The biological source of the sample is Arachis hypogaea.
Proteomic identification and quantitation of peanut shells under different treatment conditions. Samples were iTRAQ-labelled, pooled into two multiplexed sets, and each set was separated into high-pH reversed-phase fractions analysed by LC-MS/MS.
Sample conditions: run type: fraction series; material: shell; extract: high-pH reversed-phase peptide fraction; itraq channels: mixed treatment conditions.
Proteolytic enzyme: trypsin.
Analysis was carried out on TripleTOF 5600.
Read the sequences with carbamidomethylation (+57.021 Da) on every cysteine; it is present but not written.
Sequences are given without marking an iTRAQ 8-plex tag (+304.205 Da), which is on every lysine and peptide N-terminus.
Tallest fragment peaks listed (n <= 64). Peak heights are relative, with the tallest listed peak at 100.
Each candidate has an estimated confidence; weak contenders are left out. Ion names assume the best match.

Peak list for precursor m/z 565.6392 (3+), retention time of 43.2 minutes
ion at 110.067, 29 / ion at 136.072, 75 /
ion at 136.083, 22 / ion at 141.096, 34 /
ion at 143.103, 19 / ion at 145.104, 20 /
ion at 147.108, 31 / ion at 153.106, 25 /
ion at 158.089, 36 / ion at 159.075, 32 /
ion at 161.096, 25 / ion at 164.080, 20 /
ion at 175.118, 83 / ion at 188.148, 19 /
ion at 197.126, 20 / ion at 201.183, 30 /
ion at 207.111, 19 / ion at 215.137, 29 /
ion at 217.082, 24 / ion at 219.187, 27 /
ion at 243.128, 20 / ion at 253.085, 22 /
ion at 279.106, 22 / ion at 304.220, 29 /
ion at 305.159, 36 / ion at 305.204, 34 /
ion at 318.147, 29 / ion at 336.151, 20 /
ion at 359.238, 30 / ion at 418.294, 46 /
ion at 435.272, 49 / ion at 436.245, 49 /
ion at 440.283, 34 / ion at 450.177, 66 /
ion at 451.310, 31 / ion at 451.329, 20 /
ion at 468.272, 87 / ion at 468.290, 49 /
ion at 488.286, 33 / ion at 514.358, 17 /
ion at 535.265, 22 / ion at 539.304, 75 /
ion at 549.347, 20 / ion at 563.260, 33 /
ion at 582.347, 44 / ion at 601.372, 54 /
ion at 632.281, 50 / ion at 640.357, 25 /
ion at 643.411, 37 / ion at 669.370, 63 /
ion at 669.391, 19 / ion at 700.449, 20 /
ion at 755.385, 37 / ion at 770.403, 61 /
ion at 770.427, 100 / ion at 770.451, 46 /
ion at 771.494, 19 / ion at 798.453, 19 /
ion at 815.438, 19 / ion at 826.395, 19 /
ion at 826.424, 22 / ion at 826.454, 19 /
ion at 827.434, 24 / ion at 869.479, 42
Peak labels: 175.118 y1 +R, 359.238 y3 +AL, 488.286 y4 +E, 601.372 y5 +I, 539.304 b2 +SF, 640.357 b3 +T, 158.089 y1-NH3, 826.454 b5-H2O, 136.072 Imm-Y
Top candidate: SFTFGSYIEALR (confidence 0.90)
Elemental formula: C72[13C]7H119N18[15N]O22; Calculated mass: 1693.8982 Da; Precursor error: -1.4 ppm; Intensity explained: 19%; Backbone bonds with an ion: 6 of 11; Protein: Uncharacterized protein (Ahy_A02g006216, A0A445E990); Stretches of unproven order: S1-F2, F4-Y7, A10-L11